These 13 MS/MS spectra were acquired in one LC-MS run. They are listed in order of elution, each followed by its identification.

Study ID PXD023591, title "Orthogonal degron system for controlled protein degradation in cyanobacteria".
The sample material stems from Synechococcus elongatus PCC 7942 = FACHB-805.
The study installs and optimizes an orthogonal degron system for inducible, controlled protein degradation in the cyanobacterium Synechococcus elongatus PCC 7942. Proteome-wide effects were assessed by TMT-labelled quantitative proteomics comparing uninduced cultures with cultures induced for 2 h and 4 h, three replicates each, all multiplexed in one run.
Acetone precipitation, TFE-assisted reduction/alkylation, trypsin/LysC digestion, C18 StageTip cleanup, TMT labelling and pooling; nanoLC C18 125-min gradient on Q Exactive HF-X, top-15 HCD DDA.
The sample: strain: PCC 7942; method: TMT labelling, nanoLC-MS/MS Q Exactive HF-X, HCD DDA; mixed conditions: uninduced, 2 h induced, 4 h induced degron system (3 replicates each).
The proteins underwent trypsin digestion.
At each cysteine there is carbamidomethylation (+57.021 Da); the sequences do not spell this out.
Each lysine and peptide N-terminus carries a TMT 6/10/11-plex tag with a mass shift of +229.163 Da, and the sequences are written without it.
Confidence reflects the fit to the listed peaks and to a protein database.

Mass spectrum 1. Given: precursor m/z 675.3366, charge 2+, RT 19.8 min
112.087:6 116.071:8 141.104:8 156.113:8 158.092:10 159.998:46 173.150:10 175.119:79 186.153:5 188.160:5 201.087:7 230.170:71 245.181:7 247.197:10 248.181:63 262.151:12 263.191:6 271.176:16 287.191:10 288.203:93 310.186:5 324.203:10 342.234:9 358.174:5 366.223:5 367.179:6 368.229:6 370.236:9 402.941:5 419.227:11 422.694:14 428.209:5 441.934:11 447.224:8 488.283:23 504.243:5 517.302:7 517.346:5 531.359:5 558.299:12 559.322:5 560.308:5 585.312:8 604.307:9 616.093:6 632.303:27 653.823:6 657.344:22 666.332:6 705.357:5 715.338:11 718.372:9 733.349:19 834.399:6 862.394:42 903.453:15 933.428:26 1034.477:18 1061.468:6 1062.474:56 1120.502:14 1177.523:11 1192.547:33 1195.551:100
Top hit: GCGQTEAEIR
Confidence: secure, 99%
Other contenders: none
Assigned peaks:
* 112.087 = immonium R-NH3
* 158.092 = y1-NH3
* 175.119 = y1
* 201.087 = EA internal
* 230.170 = intact tag
* 271.176 = y2-NH3
* 287.191 = b1
* 288.203 = y2
* 419.227 = a2
* 447.224 = b2
* 488.283 = y4
* 504.243 = b3
* 604.307 = a4
* 632.303 = b4
* 666.332 = p-H2O++
* 705.357 = a5
* 715.338 = b5-H2O
* 718.372 = y6
* 733.349 = b5
* 834.399 = a6
* 862.394 = b6
* 903.453 = y8
* 933.428 = b7
* 1034.477 = a8
* 1062.474 = b8

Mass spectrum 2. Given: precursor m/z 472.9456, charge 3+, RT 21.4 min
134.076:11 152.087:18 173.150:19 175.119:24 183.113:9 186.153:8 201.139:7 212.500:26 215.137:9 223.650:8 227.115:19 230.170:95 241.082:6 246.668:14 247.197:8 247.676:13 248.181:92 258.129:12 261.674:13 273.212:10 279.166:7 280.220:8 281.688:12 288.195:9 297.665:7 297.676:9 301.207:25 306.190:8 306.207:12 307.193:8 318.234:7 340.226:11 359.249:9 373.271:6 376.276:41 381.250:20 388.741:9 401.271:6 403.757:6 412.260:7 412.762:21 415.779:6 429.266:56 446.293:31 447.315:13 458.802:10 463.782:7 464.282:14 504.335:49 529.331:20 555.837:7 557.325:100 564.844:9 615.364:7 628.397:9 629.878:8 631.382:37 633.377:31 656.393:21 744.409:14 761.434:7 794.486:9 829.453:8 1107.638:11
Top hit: AQQVQEGAK
Confidence: secure, 99%
Other contenders: none
Assigned peaks:
* 230.170 = intact tag
* 273.212 = a1
* 301.207 = b1
* 359.249 = y1-NH3
* 376.276 = y1
* 401.271 = a2
* 429.266 = b2
* 447.315 = y2
* 504.335 = y3
* 529.331 = a3
* 557.325 = b3
* 615.364 = y4-H2O
* 628.397 = a4
* 633.377 = y4
* 656.393 = b4
* 744.409 = y5-NH3
* 761.434 = y5

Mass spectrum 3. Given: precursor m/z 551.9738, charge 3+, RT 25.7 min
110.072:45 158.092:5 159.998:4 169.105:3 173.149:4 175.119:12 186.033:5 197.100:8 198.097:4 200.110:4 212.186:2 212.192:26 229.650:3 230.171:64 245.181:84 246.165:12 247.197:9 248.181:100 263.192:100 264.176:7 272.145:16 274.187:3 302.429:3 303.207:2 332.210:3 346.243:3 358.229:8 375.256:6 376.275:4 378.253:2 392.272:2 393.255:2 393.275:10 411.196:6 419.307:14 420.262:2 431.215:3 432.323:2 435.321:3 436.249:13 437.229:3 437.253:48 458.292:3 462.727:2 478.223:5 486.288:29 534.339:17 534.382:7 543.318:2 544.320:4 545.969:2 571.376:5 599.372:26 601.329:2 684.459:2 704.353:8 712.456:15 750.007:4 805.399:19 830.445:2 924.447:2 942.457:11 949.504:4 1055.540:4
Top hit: QQILHTCQQLR
Confidence: secure, 99%
Other contenders: none
Assigned peaks:
* 110.072 = immonium H
* 158.092 = y1-NH3
* 175.119 = y1
* 230.171 = intact tag
* 358.229 = b1
* 458.292 = a2
* 462.727 = y7-H2O++
* 486.288 = b2
* 544.320 = y4
* 545.969 = p-H2O+++
* 571.376 = a3
* 599.372 = b3
* 684.459 = a4
* 704.353 = y5
* 712.456 = b4
* 805.399 = y6
* 924.447 = y7-H2O
* 942.457 = y7
* 1055.540 = y8

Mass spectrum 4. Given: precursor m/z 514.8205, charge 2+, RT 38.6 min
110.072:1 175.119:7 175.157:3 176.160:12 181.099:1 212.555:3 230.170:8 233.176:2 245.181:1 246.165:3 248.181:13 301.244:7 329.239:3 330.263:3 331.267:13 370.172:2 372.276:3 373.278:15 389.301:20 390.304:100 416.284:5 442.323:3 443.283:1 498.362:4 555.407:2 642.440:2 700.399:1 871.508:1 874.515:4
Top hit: VILSPDR
Confidence: probable, 90%
Other contenders: none
Assigned peaks:
* 175.119 = y1
* 230.170 = intact tag
* 301.244 = a1
* 329.239 = b1
* 370.172 = y3-NH3
* 442.323 = b2
* 555.407 = b3
* 642.440 = b4
* 700.399 = y6

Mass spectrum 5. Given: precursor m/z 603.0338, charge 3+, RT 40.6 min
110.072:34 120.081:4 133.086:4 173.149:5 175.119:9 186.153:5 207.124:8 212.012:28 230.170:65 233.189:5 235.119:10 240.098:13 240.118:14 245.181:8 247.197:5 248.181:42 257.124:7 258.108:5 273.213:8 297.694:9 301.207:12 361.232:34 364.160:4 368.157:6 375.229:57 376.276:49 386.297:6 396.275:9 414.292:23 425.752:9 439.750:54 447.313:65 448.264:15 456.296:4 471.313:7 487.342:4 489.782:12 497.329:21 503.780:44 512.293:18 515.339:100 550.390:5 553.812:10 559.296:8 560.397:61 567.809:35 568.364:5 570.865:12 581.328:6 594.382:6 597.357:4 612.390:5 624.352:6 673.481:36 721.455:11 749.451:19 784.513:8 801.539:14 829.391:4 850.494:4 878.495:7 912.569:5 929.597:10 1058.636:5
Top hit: AITPHEQQLLAK
Confidence: secure, 99%
Other contenders: none
Assigned peaks:
* 110.072 = immonium H
* 207.124 = PH-CO internal
* 230.170 = intact tag
* 235.119 = PH internal
* 240.098 = EQ-H2O internal
* 257.124 = QQ internal
* 258.108 = EQ internal
* 273.213 = a1
* 301.207 = b1
* 364.160 = PHE internal
* 375.229 = b5++
* 376.276 = y1
* 386.297 = a2
* 414.292 = b2
* 439.750 = b6++
* 447.313 = y2
* 487.342 = a3
* 497.329 = b3-H2O
* 503.780 = b7++
* 515.339 = b3
* 559.296 = b8-NH3++
* 560.397 = y3
* 567.809 = b8++
* 594.382 = b4-H2O
* 597.357 = p-NH3+++
* 612.390 = b4
* 624.352 = b9++
* 673.481 = y4
* 721.455 = a5
* 749.451 = b5
* 784.513 = y5-NH3
* 801.539 = y5
* 850.494 = a6
* 878.495 = b6
* 912.569 = y6-NH3
* 929.597 = y6
* 1058.636 = y7

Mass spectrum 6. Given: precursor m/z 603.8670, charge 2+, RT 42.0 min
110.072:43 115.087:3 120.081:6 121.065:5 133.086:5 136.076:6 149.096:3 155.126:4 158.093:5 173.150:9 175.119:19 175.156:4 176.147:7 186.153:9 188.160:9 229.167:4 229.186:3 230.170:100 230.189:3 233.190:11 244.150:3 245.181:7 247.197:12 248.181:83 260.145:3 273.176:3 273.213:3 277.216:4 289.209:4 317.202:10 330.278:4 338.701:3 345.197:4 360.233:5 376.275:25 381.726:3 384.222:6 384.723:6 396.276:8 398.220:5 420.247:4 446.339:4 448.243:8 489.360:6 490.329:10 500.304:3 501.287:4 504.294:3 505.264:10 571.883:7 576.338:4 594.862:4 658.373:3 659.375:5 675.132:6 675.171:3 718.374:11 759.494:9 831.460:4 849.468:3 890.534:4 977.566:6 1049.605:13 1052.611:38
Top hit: SMGVNLK
Confidence: secure, 99%
Other contenders: none
Assigned peaks:
* 230.170 = intact tag
* 289.209 = a1
* 317.202 = b1
* 376.275 = y1
* 420.247 = a2
* 448.243 = b2
* 489.360 = y2
* 505.264 = b3
* 594.862 = p-H2O++
* 718.374 = b5
* 759.494 = y5
* 831.460 = b6
* 890.534 = y6

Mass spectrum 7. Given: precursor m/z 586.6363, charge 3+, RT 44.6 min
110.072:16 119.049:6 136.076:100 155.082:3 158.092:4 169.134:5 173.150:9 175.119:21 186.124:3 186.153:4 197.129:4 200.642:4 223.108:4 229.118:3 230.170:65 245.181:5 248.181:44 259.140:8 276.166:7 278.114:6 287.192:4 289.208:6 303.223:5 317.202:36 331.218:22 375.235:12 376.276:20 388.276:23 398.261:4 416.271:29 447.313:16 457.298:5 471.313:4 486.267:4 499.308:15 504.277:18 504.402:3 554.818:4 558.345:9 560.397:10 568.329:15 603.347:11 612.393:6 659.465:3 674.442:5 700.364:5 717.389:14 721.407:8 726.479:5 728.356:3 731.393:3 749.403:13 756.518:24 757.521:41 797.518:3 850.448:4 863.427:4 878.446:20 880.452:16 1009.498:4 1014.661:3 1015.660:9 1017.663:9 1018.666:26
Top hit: TPASYEYNVEVTR
Confidence: secure, 99%
Other contenders: none
Assigned peaks:
* 136.076 = immonium Y
* 158.092 = y1-NH3
* 175.119 = y1
* 230.170 = intact tag
* 259.140 = y2-NH3
* 276.166 = y2
* 303.223 = a1
* 331.218 = b1
* 375.235 = y3
* 471.313 = a3
* 486.267 = y4-H2O
* 499.308 = b3
* 504.277 = y4
* 568.329 = b4-H2O
* 603.347 = y5
* 700.364 = y6-NH3
* 717.389 = y6
* 721.407 = a5
* 731.393 = b5-H2O
* 749.403 = b5
* 850.448 = a6
* 863.427 = y7-NH3
* 878.446 = b6
* 880.452 = y7
* 1009.498 = y8
Likely interfering peptide: SVPVIAK [z=2] - y1 376.276, b2 416.271, y2 447.313, y3 560.397, b4 612.393, y4 659.465, y5 756.518

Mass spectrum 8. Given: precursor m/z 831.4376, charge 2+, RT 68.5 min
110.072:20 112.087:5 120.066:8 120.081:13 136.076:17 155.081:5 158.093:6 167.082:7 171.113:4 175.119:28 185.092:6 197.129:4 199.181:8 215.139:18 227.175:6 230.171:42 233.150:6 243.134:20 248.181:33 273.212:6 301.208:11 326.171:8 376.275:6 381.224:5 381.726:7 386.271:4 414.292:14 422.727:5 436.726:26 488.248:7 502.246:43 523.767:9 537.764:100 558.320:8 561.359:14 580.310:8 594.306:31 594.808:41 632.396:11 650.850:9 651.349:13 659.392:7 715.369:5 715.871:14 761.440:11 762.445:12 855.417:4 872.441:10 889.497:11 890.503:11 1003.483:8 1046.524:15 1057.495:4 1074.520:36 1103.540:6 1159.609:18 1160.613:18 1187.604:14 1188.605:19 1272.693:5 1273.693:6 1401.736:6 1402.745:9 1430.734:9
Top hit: RGDNAEMAIIELT
Confidence: secure, 99%
Other contenders: none
Assigned peaks:
* 112.087 = immonium R-NH3
* 120.066 = y1
* 215.139 = y2-H2O
* 230.171 = intact tag
* 233.150 = y2
* 386.271 = b1
* 436.726 = b6++
* 502.246 = b7++
* 537.764 = b8++
* 558.320 = b3
* 594.306 = b9++
* 594.808 = b9++ iso1
* 650.850 = b10++
* 651.349 = b10++ iso1
* 659.392 = y6
* 715.369 = b11++
* 855.417 = b6-NH3
* 872.441 = b6
* 1003.483 = b7
* 1046.524 = a8
* 1057.495 = b8-NH3
* 1074.520 = b8
* 1159.609 = a9
* 1160.613 = a9 iso1
* 1187.604 = b9
* 1188.605 = b9 iso1

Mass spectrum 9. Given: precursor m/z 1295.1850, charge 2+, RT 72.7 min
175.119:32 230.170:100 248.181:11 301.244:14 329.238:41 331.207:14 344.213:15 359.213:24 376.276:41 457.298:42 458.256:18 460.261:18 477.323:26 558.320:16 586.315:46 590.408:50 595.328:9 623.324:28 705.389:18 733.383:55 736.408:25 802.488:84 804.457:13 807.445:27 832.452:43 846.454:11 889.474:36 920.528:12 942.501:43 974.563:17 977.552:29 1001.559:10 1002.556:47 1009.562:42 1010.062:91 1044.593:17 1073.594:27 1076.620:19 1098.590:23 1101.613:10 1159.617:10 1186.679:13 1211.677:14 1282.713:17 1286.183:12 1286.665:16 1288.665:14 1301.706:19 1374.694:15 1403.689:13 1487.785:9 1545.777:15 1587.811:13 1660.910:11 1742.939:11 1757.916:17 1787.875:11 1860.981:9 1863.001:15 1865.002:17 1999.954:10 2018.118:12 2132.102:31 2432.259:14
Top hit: NNQFVGLAIDEDNQPDLTK
Confidence: secure, 99%
Other contenders: none
Assigned peaks:
* 230.170 = intact tag
* 344.213 = b1
* 376.276 = y1
* 458.256 = b2
* 477.323 = y2
* 558.320 = a3
* 586.315 = b3
* 590.408 = y3
* 705.389 = a4
* 733.383 = b4
* 802.488 = y5
* 804.457 = a5
* 832.452 = b5
* 889.474 = b6
* 974.563 = a7
* 1002.556 = b7
* 1044.593 = y7
* 1073.594 = b8
* 1159.617 = y8
* 1186.679 = b9
* 1286.183 = p-H2O++
* 1286.665 = p-NH3++
* 1288.665 = y9
* 1301.706 = b10
* 1403.689 = y10
* 1545.777 = b12
* 1587.811 = y12
* 1757.916 = y14
* 1787.875 = b14
* 1999.954 = b16
* 2132.102 = y17

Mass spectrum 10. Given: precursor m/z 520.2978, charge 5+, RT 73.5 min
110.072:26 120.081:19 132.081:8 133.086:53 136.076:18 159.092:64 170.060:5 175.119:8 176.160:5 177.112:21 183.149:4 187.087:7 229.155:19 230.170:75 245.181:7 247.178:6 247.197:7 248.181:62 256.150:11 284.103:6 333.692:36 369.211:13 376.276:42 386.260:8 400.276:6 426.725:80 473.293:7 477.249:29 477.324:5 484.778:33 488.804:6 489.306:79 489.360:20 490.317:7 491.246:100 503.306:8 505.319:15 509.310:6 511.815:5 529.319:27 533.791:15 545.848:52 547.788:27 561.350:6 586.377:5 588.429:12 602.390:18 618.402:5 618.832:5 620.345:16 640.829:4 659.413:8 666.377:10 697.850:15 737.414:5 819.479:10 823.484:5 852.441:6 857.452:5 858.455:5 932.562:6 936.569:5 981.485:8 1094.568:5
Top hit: VAEHADEIWNLLKDEK
Confidence: secure, 99%
Other contenders: none
Assigned peaks:
* 110.072 = immonium H
* 159.092 = immonium W
* 230.170 = intact tag
* 333.692 = b4++
* 369.211 = b5++
* 376.276 = y1
* 400.276 = b2
* 426.725 = b6++
* 473.293 = KD internal
* 489.306 = y4++
* 491.246 = b7++
* 505.319 = y2
* 529.319 = b3
* 545.848 = y5++
* 547.788 = b8++
* 586.377 = LKD internal
* 602.390 = y6++
* 620.345 = y3
* 640.829 = b9++
* 659.413 = y7++
* 666.377 = b4
* 697.850 = b10++
* 737.414 = b5
* 852.441 = b6
* 981.485 = b7
* 1094.568 = b8

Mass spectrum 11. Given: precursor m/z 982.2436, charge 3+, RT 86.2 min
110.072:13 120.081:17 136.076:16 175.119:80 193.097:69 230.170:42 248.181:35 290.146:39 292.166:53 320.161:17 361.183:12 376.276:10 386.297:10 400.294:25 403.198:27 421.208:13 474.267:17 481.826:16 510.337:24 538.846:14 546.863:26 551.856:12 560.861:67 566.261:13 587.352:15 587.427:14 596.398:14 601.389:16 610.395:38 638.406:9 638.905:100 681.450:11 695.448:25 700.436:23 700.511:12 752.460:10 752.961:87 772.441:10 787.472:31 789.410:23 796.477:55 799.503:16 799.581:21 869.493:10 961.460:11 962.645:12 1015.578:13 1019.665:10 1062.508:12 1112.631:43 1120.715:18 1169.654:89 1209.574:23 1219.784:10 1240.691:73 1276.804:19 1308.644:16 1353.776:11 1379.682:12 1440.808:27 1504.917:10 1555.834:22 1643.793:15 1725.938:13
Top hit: KLVYGTVGIDSLAGPSEVLIIADR
Confidence: secure, 99%
Other contenders: none
Assigned peaks:
* 136.076 = immonium Y
* 175.119 = y1
* 230.170 = intact tag
* 290.146 = y2
* 320.161 = VYG internal
* 361.183 = y3
* 400.294 = b3++
* 421.208 = VYGT internal
* 474.267 = y4
* 481.826 = b4++
* 510.337 = b5++
* 551.856 = b6-H2O++
* 560.861 = b6++
* 587.352 = y5
* 587.427 = b1
* 601.389 = b7-H2O++
* 610.395 = b7++
* 638.905 = b8++
* 695.448 = b9++
* 700.436 = y6
* 700.511 = b2
* 752.961 = b10++
* 787.472 = b11-H2O++
* 796.477 = b11++
* 799.503 = y7
* 799.581 = b3
* 962.645 = b4
* 1015.578 = y9
* 1019.665 = b5
* 1112.631 = y10
* 1120.715 = b6
* 1169.654 = y11
* 1219.784 = b7
* 1240.691 = y12
* 1276.804 = b8
* 1353.776 = y13
* 1440.808 = y14
* 1504.917 = b10
* 1555.834 = y15
* 1725.938 = y17

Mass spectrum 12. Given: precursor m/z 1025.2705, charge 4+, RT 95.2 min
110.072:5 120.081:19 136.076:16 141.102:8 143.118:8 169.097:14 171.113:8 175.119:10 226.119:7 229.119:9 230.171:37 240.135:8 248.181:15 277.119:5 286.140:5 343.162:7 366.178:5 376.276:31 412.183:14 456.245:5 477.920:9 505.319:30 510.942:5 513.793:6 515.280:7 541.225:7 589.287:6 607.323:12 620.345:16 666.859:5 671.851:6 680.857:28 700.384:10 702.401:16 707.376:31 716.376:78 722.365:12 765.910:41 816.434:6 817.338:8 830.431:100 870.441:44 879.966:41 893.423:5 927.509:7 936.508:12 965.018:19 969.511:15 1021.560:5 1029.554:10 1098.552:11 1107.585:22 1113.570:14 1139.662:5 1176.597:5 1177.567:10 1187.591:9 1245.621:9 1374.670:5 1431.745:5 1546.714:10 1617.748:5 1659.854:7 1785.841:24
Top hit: GDRVEAATPSFAVEVLGLGDVPAAGDEFEVYSDEK
Confidence: secure, 99%
Other contenders: none
Assigned peaks:
* 120.081 = immonium F
* 136.076 = immonium Y
* 141.102 = PA-CO internal
* 143.118 = AV-CO internal
* 169.097 = PA internal
* 171.113 = AV internal
* 229.119 = VE internal
* 230.171 = intact tag
* 240.135 = PAA internal
* 277.119 = EF internal
* 286.140 = TPS internal
* 343.162 = GLGD internal
* 376.276 = y1
* 412.183 = PAAGD internal
* 456.245 = b7-NH3++
* 505.319 = y2
* 515.280 = b8++
* 541.225 = PAAGDE internal
* 607.323 = b10++
* 620.345 = y3
* 671.851 = b11-H2O++
* 680.857 = b11++
* 707.376 = y4
* 716.376 = b12++
* 765.910 = b13++
* 830.431 = b14++
* 870.441 = y5
* 879.966 = b15++
* 893.423 = y14++
* 927.509 = b16-H2O++
* 936.508 = b16++
* 965.018 = b17++
* 969.511 = y6
* 1021.560 = b18++
* 1029.554 = b8
* 1098.552 = y7
* 1107.585 = b20++
* 1245.621 = y8
* 1374.670 = y9
* 1431.745 = b12
* 1546.714 = y11
* 1617.748 = y12
* 1659.854 = b14
* 1785.841 = y14

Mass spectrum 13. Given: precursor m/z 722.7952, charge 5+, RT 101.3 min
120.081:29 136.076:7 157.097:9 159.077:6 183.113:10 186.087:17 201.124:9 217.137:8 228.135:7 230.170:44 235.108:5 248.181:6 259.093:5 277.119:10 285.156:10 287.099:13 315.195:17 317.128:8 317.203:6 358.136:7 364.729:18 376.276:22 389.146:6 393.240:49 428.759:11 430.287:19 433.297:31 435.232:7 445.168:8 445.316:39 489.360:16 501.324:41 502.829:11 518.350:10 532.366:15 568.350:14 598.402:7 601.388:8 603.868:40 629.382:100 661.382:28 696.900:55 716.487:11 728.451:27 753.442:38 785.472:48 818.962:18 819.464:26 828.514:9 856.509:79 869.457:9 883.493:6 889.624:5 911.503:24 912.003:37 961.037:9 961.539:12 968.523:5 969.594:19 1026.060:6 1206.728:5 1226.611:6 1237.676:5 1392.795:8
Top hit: SIAQVGAISAGNDFEVGQMIADAMDKVGK
Confidence: secure, 99%
Other contenders: none
Assigned peaks:
* 120.081 = immonium F
* 157.097 = VG internal
* 159.077 = SA internal
* 183.113 = IS-H2O internal
* 186.087 = GQ internal
* 201.124 = IS internal
* 228.135 = QV internal
* 230.170 = intact tag
* 277.119 = FE internal
* 285.156 = QVG internal
* 287.099 = GND internal
* 317.128 = GQM internal
* 317.203 = b1
* 358.136 = AGND internal
* 376.276 = y1
* 389.146 = ADAM internal
* 430.287 = b2
* 433.297 = y2
* 445.316 = y4++
* 501.324 = b3
* 502.829 = y5++
* 532.366 = y3
* 568.350 = y6++
* 601.388 = a4
* 603.868 = y7++
* 629.382 = b4
* 661.382 = y8++
* 696.900 = y9++
* 728.451 = b5
* 753.442 = y10++
* 785.472 = b6
* 818.962 = y11++
* 819.464 = y11++ iso1
* 828.514 = a7
* 856.509 = b7
* 889.624 = y4
* 911.503 = y13++
* 912.003 = y13++ iso1
* 961.037 = y14++
* 961.539 = y14++ iso1
* 969.594 = b8
* 1206.728 = y7
* 1392.795 = y9